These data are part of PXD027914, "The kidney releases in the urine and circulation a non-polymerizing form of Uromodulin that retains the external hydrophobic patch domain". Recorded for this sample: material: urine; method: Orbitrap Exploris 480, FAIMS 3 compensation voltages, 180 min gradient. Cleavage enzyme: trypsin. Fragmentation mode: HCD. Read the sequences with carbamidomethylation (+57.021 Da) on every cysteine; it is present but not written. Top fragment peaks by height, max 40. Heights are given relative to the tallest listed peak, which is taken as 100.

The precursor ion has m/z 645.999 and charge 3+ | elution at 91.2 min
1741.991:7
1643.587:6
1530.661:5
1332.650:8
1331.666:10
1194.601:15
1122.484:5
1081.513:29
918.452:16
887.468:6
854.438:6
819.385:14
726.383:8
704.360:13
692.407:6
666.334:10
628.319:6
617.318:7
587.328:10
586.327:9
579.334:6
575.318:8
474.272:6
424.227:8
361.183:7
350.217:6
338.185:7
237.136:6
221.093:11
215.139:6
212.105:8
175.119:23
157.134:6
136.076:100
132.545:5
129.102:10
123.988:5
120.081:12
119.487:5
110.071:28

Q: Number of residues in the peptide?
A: 17 residues in total.

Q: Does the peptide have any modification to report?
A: Yep: deamidation on N11 and deamidation on N16.

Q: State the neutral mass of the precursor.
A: The neutral mass is 1934.975 Da, from (m/z − 1.00728) × 3.

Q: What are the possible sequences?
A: YGTALVHLYVN[Deamidated]ETLAN[Deamidated]R
Probability: 0.99
Also possible: none in contention

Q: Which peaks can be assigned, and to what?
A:
  175.12 y1 +R
  361.18 y3 +AN[Deamidated]
  474.27 y4 +L
  575.32 y5 +T
  704.36 y6 +E
  819.39 y7 +N[Deamidated]
  918.45 y8 +V
  1081.51 y9 +Y
  1194.60 y10 +L
  1331.67 y11 +H
  666.33 y11++
  221.09 b2 +YG
  587.33 b6-H2O
  215.14 internal-TL
  237.14 internal-VH
  350.22 internal-LVH
  110.07 imm. H
  136.08 imm. Y

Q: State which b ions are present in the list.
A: b2.

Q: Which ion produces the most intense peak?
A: m/z 136.076 is assigned as imm. Y, that is, the immonium ion of tyrosine.

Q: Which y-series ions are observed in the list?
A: y1, y3, y4, y5, y6, y7, y8, y9, y10 and y11.